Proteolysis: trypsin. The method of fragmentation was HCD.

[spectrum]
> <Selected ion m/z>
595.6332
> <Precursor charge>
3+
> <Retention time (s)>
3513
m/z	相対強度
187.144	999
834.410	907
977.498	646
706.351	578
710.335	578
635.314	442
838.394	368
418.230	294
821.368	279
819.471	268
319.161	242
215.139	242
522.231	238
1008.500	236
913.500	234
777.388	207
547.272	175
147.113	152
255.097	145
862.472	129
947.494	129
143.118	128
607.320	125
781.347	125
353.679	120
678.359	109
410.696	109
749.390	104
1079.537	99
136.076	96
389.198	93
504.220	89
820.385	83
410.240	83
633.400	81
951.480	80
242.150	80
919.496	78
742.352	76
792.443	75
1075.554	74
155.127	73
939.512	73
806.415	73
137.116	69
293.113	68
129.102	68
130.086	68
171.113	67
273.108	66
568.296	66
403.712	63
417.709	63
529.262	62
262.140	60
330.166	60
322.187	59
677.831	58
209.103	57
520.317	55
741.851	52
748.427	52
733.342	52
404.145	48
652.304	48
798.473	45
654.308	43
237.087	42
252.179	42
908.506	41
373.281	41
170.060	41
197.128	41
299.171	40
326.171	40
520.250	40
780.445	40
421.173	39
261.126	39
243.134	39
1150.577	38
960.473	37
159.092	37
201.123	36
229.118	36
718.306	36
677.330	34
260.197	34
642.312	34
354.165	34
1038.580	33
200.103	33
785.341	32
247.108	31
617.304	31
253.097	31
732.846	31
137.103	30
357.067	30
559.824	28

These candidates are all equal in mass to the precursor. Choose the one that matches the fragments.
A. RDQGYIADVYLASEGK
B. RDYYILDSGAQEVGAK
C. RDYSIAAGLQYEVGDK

Option C.

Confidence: 99%
Fragment annotation:
834.410 b8
706.351 b6
710.335 y6
635.314 b5
838.394 y7
418.230 y4
821.368 y7-NH3
319.161 y3
522.231 b4
1008.500 y9
777.388 b7
547.272 y5
147.113 y1
947.494 b9
143.118 GL-CO internal
607.320 a5
353.679 b6++
678.359 a6
410.696 y7-H2O++
749.390 a7
1079.537 y10
136.076 immonium Y
389.198 b7++
504.220 b4-H2O
820.385 y7-H2O
951.480 y8
242.150 LQ internal
919.496 a9
1075.554 b10
806.415 a8
293.113 YE internal
129.102 y1-H2O
130.086 y1-NH3
171.113 GL internal
417.709 b8++
529.262 y5-H2O
262.140 y2
299.171 GLQ internal
421.173 QYE internal
1150.577 y11
201.123 SI internal
229.118 EV internal
200.103 AAG internal
617.304 b5-H2O